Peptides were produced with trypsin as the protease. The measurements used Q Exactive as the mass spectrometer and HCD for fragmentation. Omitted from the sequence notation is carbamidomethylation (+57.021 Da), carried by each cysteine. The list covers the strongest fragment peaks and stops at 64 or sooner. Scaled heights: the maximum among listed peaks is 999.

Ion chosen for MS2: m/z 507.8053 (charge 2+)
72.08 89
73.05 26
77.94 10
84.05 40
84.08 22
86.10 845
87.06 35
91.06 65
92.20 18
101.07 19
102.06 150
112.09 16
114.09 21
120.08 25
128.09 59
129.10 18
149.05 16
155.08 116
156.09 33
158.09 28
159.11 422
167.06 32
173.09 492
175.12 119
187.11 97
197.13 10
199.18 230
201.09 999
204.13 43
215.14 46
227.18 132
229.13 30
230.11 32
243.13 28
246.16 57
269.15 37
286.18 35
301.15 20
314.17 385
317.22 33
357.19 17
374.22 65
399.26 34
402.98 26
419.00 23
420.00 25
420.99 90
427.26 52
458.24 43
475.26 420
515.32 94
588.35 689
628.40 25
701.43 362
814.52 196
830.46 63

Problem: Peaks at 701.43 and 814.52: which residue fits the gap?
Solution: The gap comes to 113.09. The residue that fits is leucine or isoleucine (L/I), residue mass 113.08.

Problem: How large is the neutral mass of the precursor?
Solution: Evaluating 2 × (m/z − 1.00728) gives 1013.596 Da.

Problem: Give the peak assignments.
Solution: {"175.12": "y1", "246.16": "y2", "374.22": "y3", "475.26": "y4", "588.35": "y5", "701.43": "y6", "814.52": "y7", "201.09": "b2", "314.17": "b3", "427.26": "b4", "158.09": "y1-NH3", "229.13": "y2-NH3", "357.19": "y3-NH3", "458.24": "y4-NH3", "173.09": "a2", "286.18": "a3", "399.26": "a4", "197.13": "internal-IT-H2O", "199.18": "internal-LL-CO", "215.14": "internal-IT", "227.18": "internal-LL", "230.11": "internal-TQ", "243.13": "internal-EL", "301.15": "internal-TQA", "84.05": "imm(E-H2O)", "86.10": "imm(L/I)", "101.07": "imm(Q)", "102.06": "imm(E)", "112.09": "imm(R-NH3)"}

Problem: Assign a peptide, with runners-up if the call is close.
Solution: AELLITQAR (99%)